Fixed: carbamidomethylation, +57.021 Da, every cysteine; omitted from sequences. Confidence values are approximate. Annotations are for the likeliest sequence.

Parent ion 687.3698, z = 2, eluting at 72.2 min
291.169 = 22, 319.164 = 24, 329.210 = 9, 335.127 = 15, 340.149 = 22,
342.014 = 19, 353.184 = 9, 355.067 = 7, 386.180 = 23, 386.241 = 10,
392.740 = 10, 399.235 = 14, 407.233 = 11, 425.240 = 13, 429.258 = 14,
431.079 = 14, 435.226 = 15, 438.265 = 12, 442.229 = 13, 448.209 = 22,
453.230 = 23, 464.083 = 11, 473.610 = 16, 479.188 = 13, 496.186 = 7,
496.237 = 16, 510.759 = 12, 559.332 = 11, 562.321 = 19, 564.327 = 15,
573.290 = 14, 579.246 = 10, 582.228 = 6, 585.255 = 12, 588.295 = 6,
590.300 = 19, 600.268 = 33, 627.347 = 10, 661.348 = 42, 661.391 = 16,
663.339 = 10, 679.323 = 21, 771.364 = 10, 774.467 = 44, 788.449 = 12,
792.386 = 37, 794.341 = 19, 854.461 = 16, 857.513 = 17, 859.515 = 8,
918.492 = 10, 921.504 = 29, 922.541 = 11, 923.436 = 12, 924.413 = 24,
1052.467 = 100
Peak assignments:
b3: 340.15
a4: 425.24
b4-H2O: 435.23
b4: 453.23
y5: 562.32
b5: 600.27
y6: 661.39
y7: 774.47
y8: 921.50
Matches:
  [Gln->pyro-Glu]-QEVLM[Oxidation]LVTNSLK | fairly confident
Modified residues: cyclisation to pyroglutamate on the N-terminus and oxidation on M5
Precursor error: -1.6 ppm
Matched intensity: 22%
Backbone bonds with an ion: 5 of 11

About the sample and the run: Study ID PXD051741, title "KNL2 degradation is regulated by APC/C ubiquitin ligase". The biological material was derived from Arabidopsis thaliana. Experimental condition: extract: IgG bead affinity purification, in-gel tryptic digest. Protein digestion was performed with trypsin. Instrument = maXis.